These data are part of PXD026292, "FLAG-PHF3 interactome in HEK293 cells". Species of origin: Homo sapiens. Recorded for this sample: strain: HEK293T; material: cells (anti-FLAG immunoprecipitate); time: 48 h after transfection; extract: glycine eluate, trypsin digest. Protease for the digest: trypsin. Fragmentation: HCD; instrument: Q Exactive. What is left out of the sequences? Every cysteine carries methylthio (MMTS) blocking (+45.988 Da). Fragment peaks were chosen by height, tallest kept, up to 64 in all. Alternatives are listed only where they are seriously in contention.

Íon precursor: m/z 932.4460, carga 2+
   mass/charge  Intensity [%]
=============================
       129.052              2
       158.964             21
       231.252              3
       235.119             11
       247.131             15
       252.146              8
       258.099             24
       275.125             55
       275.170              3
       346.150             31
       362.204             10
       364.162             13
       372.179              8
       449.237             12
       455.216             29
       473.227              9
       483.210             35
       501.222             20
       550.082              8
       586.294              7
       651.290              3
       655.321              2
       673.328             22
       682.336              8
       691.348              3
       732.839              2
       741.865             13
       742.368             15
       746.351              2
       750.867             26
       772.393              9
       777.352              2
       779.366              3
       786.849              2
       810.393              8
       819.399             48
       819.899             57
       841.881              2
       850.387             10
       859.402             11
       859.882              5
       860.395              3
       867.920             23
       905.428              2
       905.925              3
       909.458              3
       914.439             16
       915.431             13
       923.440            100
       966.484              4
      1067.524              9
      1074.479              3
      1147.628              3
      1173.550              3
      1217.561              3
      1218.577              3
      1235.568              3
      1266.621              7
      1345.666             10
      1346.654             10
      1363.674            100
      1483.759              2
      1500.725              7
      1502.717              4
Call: EPHHPAQTGHVSHSSQK (very high, 99%)
Modifications: none | Formula: C78H118N28O26 | Backbone bonds with an ion: 15 of 16 | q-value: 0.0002 | Protein match: PHD finger protein 3 (PHF3, Q92576) | Protein positions: 609-625 | Protein's organism: Homo sapiens | Observed mass: 1862.877 Da
Annotated peaks: int(PH) (235.119); int(HH-CO) (247.131); int(HH) (275.125); y2 (275.170); b3-H2O (346.150); y3 (362.204); b3 (364.162); int(PHH) (372.179); y4 (449.237); a4 (473.227); b4-H2O (483.210); b4 (501.222); y5 (586.294); b6-H2O (651.290); y6-H2O (655.321); y6 (673.328); y13²⁺ (682.336); y14-H2O²⁺ (741.865); y14-NH3²⁺ (742.368); y14²⁺ (750.867); y7 (772.393); b7-H2O (779.366); b15-NH3²⁺ (786.849); y15-H2O²⁺ (810.393); y15²⁺ (819.399); y15²⁺ M+1 (819.899); b16-H2O²⁺ (850.387); b16²⁺ (859.402); y16²⁺ (867.920); y8 (909.458); precursor-H2O²⁺ (923.440); y9 (966.484); y10 (1067.524); b10-H2O (1074.479); b11-H2O (1173.550); y12 (1266.621); y13-H2O (1345.666); y13-NH3 (1346.654); y13 (1363.674); y14 (1500.725)